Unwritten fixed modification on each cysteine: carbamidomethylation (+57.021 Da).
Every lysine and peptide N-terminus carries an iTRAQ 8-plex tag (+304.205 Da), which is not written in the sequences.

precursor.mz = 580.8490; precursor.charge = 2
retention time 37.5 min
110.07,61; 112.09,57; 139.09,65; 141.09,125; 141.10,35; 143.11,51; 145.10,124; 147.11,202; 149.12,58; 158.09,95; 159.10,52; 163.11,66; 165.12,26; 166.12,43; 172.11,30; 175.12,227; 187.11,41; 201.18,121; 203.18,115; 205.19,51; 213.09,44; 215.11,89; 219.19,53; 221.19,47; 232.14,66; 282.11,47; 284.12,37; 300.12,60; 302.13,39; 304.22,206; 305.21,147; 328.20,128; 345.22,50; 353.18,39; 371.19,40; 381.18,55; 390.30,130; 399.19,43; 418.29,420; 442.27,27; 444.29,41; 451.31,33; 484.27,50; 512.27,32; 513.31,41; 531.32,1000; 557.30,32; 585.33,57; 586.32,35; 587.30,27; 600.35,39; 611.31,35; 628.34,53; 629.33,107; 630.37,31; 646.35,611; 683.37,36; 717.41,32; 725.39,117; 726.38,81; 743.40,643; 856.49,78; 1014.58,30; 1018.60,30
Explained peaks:
- imm R-17, 112.09
- y1-17, 158.09
- y1, 175.12
- internal SV, 187.11
- internal PN(+0.98), 213.09
- y2-17, 215.11
- y2, 232.14
- internal PN(+0.98)S-18, 282.11
- internal N(+0.98)SV-18, 284.12
- internal PN(+0.98)S, 300.12
- internal N(+0.98)SV, 302.13
- y3-17, 328.20
- y3, 345.22
- a1, 390.30
- internal PN(+0.98)SV, 399.19
- b1, 418.29
- y4, 444.29
- internal PN(+0.98)SVL, 512.27
- y5-18, 513.31
- y5, 531.32
- y6-18, 628.34
- y6-17, 629.33
- b3, 630.37
- y6, 646.35
- b4, 717.41
- y7-18, 725.39
- y7-17, 726.38
- y7, 743.40
Best candidate: LPN(+0.98)SVLGR, high, 99%
PTMs: deamidation on N3
Precursor error: -2.9 ppm
Matched intensity: 65%
Backbone bonds with an ion: 7 of 7
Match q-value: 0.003

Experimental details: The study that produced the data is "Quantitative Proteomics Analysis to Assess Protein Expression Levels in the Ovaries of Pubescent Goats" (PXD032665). Sample species: Capra hircus. The sample: strain: Anhui white goat; material: ovary; itraq mix: prepubertal and pubertal ovaries. For digestion, trypsin was used. Spectra were acquired on Q Exactive HF.